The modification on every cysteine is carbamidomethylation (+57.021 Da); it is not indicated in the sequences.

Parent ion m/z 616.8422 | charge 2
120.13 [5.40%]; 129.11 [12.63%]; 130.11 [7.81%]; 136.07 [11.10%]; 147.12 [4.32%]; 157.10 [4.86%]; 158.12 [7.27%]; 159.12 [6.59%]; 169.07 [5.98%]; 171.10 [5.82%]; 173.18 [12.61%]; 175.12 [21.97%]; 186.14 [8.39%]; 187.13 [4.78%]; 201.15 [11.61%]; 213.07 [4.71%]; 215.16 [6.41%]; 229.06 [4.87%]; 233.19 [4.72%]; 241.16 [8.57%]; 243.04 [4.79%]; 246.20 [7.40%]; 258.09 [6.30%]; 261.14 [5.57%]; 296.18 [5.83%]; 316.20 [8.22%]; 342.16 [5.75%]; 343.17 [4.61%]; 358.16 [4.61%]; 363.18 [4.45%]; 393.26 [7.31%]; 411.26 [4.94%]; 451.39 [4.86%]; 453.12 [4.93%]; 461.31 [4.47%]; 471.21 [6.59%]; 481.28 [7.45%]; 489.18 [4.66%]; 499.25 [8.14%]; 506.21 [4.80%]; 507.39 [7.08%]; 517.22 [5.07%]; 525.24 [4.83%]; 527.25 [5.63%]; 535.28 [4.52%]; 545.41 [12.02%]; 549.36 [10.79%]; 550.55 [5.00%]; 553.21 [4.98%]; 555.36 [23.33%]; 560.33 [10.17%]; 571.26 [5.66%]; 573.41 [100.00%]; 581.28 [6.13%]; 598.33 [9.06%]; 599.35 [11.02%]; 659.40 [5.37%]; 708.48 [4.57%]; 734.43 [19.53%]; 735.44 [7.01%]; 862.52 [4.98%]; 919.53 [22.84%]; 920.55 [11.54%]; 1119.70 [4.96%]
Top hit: LSLGQGQGVFAR, probability 0.99
Monoisotopic mass: 1231.6673 Da; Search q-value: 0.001; Protein: Dynein heavy chain, putative (30J2.85, Q585U4); Measured neutral mass: 1231.670 Da; Residues whose order the peaks leave open: G6-Q7, G8-V9
Interpreted peaks:
* 120.13 = imm F
* 157.10 = y1-H2O
* 158.12 = y1-NH3
* 173.18 = a2
* 175.12 = y1
* 201.15 = b2
* 246.20 = y2
* 296.18 = b3-H2O
* 393.26 = y3
* 481.28 = b5-H2O
* 499.25 = b5
* 549.36 = y5
* 550.55 = y5 iso1
* 560.33 = y11^2
* 659.40 = y6-H2O
* 734.43 = y7
* 735.44 = y7 iso1
* 862.52 = y8
* 919.53 = y9
* 920.55 = y9 iso1
* 1119.70 = y11

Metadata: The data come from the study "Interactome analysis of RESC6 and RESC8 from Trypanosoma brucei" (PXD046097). Species of origin: Trypanosoma brucei. Biotin labelling (100 µM, 20 min), mitochondrial isolation, streptavidin bead pulldown, SDS-aided on-bead precipitation and trypsin digestion; nano-LC on a 65 cm CSH C18 column, Orbitrap Fusion Lumos, DDA with HCD and ion trap MS2. The sample: strain: procyclic form 29-13; material: mitochondrial extract; extract: streptavidin pulldown of biotinylated proteins; genotype: RESC8-TurboID, RESC14 RNAi. Enzymatic digestion was performed using trypsin. Instrument: Orbitrap Fusion Lumos (fragmentation by HCD). MS2 resolution: low (0.5 m/z tolerance).